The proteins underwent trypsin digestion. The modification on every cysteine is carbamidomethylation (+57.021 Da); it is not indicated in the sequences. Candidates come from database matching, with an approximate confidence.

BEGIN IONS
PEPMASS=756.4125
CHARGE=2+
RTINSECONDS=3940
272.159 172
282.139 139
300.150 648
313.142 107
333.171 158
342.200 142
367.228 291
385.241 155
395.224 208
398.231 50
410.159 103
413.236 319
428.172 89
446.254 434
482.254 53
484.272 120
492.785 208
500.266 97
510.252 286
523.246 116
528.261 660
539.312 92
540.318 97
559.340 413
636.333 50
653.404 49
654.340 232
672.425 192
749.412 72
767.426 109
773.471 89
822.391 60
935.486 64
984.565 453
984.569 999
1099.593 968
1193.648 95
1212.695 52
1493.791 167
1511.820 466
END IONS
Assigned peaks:
333.171,y3 +DAK
446.254,y4 +I
559.340,y5 +I
672.425,y6 +I
773.471,y7 +T
984.569,y9 +PN
492.785,y9^2
1099.593,y10 +D
1212.695,y11 +I
300.150,b3 +EGL
413.236,b4 +I
528.261,b5 +D
484.272,y9-17^2
282.139,b3-18
395.224,b4-18
510.252,b5-18
822.391,b8-18
935.486,b9-18
272.159,a3
385.241,a4
500.266,a5
1511.820,p
342.200,int(LID)
428.172,int(DPNT)
539.312,int(PNTII)
Suggested sequence: EGLIDPNTIIIDAK
Assignment confidence: almost certain
PTMs: none
Formula: C67H114N16O23
Precursor mass error: -9.1 ppm
Explained intensity: 78%
Bond coverage: 8 of 13
Observed mass: 1510.810 Da